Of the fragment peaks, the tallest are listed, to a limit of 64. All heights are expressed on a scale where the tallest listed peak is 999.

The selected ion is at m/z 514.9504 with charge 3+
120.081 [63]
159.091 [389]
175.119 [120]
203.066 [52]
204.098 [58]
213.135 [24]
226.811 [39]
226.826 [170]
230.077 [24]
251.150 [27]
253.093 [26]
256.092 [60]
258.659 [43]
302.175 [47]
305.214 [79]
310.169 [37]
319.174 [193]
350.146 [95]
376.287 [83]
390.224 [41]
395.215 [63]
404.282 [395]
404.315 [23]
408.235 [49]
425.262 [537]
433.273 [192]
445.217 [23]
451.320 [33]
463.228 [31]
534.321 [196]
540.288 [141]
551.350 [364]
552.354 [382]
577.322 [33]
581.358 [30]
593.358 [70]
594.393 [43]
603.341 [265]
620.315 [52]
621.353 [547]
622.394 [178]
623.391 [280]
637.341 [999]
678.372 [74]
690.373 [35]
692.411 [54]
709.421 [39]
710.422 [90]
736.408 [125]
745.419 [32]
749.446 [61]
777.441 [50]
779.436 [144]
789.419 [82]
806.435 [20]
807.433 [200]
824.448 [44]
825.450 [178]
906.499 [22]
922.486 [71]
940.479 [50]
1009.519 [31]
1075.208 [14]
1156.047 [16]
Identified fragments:
- y1, 175.12
- y3, 425.26
- y3²⁺, 213.14
- y4, 540.29
- y5, 637.34
- y5²⁺, 319.17
- y6, 736.41
- y7, 922.49
- y8, 1009.52
- b1, 433.27
- b2, 534.32
- b3, 621.35
- b4, 807.43
- b5, 906.50
- y3-NH3, 408.24
- y5-NH3, 620.32
- y5-H2O²⁺, 310.17
- b3-H2O, 603.34
- b4-H2O, 789.42
- a3, 593.36
- a4, 779.44
- int. HL, 251.15
- int. DH, 253.09
- int. PDH, 350.15
- int. PDHL, 463.23
- imm. W, 159.09
- tag ion, 305.21
Interpretation: (+304.21)-QTSWVPDHLR
ID confidence: 99%
Theoretical neutral mass: 1541.8275 Da
Precursor mass error: +1.2 ppm
Share of listed intensity explained: 59%
Backbone bonds with an ion: 8 of 9
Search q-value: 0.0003
From protein: Isoleucine--tRNA ligase (ileS, Q6MKX0)
Neutral mass: 1541.829 Da

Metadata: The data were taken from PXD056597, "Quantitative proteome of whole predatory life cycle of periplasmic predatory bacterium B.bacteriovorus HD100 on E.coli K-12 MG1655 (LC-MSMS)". Sample from Bdellovibrio bacteriovorus HD100. The sample: strain: HD100 and K-12 MG1655; material: cell pellet; genotype: wild type; medium: Ca/HEPES buffer. The digesting enzyme was trypsin. Acquisition was done on Orbitrap Fusion Lumos.